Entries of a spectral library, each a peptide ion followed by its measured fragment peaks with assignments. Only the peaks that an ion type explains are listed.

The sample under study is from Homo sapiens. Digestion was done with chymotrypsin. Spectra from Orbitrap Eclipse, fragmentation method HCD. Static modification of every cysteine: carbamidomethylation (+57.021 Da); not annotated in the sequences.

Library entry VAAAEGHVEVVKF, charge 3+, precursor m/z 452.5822
143.12 <999> "a2"
166.09 <678> "y1"
294.18 <657> "y2"
171.11 <651> "b2"
864.43 <539> "b9"
120.08 <512> "imm. F"
522.27 <317> "y9++"
963.49 <258> "b10"
636.31 <249> "b7"
423.20 <241> "int. EGHV"
277.15 <207> "y2-NH3"
557.80 <174> "y10++"
328.19 <140> "int. VEV"
395.17 <139> "int. AEGH"
914.51 <134> "y8"
393.25 <122> "y3"
214.12 <118> "int. AAA"
836.43 <117> "a9"
Assignment confidence: 99%

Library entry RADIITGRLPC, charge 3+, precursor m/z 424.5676
343.17 <999> "b3"
703.36 <742> "y6"
456.26 <645> "b4"
276.10 <254> "y2"
602.31 <245> "y5"
428.26 <134> "a4"
315.18 <108> "a3"
569.34 <106> "b5"
541.34 <77> "a5"
442.26 <58> "b8++"
179.05 <43> "y1"
433.25 <31> "b8-H2O++"
187.14 <31> "int. IT-CO"
326.15 <28> "b3-NH3"
197.13 <26> "int. IT-H2O"
545.29 <25> "y4"
215.14 <25> "int. IT"
816.44 <24> "y7"
214.13 <24> "int. GR"
389.18 <21> "y3"
Assignment confidence: 99%